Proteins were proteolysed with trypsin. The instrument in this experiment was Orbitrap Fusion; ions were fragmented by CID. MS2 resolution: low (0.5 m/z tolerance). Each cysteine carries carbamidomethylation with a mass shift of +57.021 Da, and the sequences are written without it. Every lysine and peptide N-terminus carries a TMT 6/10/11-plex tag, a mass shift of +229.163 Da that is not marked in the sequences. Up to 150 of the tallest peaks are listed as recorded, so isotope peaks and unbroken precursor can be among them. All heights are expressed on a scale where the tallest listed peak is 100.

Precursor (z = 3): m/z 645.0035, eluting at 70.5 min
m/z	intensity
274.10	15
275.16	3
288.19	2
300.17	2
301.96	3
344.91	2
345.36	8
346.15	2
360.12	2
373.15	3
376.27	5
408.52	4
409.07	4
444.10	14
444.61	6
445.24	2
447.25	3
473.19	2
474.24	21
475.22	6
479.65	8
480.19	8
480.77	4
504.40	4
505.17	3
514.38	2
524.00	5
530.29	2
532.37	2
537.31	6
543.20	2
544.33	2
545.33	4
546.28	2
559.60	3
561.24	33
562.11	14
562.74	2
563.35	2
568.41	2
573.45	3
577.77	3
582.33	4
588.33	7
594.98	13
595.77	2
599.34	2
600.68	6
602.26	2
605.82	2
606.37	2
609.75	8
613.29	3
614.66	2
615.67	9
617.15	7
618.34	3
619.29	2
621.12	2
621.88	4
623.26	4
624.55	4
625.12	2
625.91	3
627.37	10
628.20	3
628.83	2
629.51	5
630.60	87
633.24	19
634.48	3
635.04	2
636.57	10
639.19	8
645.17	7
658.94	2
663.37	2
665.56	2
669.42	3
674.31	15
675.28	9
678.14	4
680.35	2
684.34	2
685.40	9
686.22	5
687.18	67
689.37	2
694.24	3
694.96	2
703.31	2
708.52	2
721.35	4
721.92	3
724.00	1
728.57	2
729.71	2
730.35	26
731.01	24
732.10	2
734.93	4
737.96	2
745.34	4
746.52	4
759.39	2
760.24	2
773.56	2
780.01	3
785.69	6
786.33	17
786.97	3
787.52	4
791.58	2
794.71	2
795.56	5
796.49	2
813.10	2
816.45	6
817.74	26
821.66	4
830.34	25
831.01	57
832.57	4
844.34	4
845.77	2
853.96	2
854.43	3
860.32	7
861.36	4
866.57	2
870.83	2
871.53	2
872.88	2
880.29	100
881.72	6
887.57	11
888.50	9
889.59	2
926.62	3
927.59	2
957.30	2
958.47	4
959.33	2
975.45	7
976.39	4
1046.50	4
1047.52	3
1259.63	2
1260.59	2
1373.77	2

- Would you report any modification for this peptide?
  Modifications to report: none.

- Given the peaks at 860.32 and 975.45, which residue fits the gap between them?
  The gap equals 115.13 and corresponds to aspartate (D), which has a residue mass of 115.03.

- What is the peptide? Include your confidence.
  VLNEMAADDALSEAVR
Posterior probability: 99%

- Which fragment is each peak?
  274.10	y2
345.36	y3
474.24	y4
475.22	y4 M+1
561.24	y5
562.11	y5 M+1
594.98	b9 2+
615.67	y12-H2O 2+
630.60	b10 2+
674.31	y6
675.28	y6 M+1
685.40	b4
686.22	b4 M+1
687.18	b11 2+
689.37	y13 2+
730.35	b12 2+
745.34	y7
786.33	b13-H2O 2+ or b13-NH3 2+
816.45	b5
830.34	b14 2+
860.32	y8
861.36	y8 M+1
880.29	b15 2+
887.57	b6
958.47	b7
959.33	b7 M+1
975.45	y9
976.39	y9 M+1
1046.50	y10
1047.52	y10 M+1
1259.63	b10
1260.59	b10 M+1

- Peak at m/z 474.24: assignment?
  The signal at m/z 474.24 corresponds to y4, namely the last 4 residues (EAVR), charge 1+.